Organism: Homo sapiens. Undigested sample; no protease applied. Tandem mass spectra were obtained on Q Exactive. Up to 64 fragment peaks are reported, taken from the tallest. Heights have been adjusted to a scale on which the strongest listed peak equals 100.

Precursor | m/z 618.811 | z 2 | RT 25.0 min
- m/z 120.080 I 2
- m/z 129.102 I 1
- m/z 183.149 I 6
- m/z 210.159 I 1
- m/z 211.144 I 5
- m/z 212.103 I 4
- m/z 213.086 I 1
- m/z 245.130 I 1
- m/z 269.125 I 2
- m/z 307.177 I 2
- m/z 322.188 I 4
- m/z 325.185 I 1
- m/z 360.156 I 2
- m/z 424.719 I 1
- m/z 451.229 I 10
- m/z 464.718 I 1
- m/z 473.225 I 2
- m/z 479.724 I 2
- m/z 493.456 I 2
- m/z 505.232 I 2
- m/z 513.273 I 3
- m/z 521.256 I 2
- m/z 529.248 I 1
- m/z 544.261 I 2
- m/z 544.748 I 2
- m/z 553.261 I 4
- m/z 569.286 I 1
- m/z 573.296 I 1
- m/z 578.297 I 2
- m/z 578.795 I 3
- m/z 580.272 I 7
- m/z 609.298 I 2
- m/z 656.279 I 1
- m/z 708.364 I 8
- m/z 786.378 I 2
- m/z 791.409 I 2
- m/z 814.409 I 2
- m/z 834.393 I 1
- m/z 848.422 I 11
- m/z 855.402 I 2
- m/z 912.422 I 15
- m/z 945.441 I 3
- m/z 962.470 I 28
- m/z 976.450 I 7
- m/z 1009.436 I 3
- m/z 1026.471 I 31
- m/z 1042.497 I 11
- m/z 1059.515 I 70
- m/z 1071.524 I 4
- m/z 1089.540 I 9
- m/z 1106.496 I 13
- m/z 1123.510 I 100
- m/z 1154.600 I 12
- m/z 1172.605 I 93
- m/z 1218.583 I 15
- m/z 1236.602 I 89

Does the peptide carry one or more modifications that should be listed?
Yes, the following: oxidation on M5.

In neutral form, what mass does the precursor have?
1235.607 Da = 2 × (m/z − 1.00728).

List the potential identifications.
LPNGM(ox)KEERF - confident

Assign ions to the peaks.
1123.510 y9, 1236.602 parent, 1059.515 y9-CH4SO, 1026.471 y8, 962.470 y8-CH4SO, 912.422 y7, 1106.496 y9-NH3, 848.422 y7-CH4SO, 451.229 y3, 708.364 y5, 580.272 y4, 183.149 a2, 211.144 b2, 1071.524 b9, 553.261 y9-H2O++, 322.188 y2, 1009.436 y8-NH3, 855.402 y6, 120.080 Imm-F, 786.378 b7, 307.177 b3-H2O, 269.125 internal PNG, 529.248 b5, 325.185 b3

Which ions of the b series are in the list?
b2, b3, b5, b7 and b9.

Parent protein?
Probable RNA-binding protein 19 (RBM19, Q9Y4C8), residues 9 to 18.

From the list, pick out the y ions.
y2, y3, y4, y5, y6, y7, y8 and y9.

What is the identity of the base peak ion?
Identity of m/z 1123.510: y9 - the last 9 residues (PNGMKEERF), charge 1+.